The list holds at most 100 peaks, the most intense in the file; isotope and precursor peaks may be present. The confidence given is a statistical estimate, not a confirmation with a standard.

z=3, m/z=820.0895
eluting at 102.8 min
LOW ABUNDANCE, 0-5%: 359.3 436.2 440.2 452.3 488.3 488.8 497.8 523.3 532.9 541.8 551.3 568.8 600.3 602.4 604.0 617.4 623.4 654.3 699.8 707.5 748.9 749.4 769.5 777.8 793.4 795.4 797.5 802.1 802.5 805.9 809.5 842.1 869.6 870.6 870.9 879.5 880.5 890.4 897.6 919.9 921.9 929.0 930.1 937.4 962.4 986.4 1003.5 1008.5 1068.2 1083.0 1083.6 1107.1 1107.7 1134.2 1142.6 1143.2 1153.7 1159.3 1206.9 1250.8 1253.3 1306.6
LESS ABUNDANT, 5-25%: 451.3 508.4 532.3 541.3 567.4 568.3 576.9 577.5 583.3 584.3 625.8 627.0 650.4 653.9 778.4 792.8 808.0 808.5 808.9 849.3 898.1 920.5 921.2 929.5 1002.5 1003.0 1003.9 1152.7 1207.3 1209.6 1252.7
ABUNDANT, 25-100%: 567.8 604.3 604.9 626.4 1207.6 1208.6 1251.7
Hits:
- (+304.21)-VFVGATDSAVPC(+57.02)AMM(+15.99)LELAR | 0.65
- (+304.21)-VFVGATDSAVPC(+57.02)AM(+15.99)MLELAR | 0.35
From protein: Glutaminyl-peptide cyclotransferase (QPCT, G7N9U7)
Assignments (top candidate): 359.3 is y3 | 488.3 is y4 | 1207.6 is y10 | 604.3 is y10++ | 1306.6 is y11 | 653.9 is y11++ | 551.3 is b2 | 650.4 is b3 | 707.5 is b4 | 778.4 is b5 | 1152.7 is b9 | 576.9 is b9++ | 1251.7 is b10 | 626.4 is b10++ | 583.3 is y5-H2O | 920.5 is b15-H2O++ | 584.3 is y5-H2O iso1 | 1153.7 is b9 iso1 | 1208.6 is y10 iso1 | 1252.7 is b10 iso1

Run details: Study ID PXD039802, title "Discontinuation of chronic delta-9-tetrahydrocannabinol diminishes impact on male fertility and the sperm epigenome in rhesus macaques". Taxon: Macaca mulatta. Conditions of this sample: run type: fraction series; material: seminal fluid; mixed conditions: pre-THC, moderate THC, heavy THC and post-discontinuation samples plus pooled reference. Proteolysis: trypsin. Instrument: Orbitrap Fusion. MS2 resolution: low (0.5 m/z tolerance).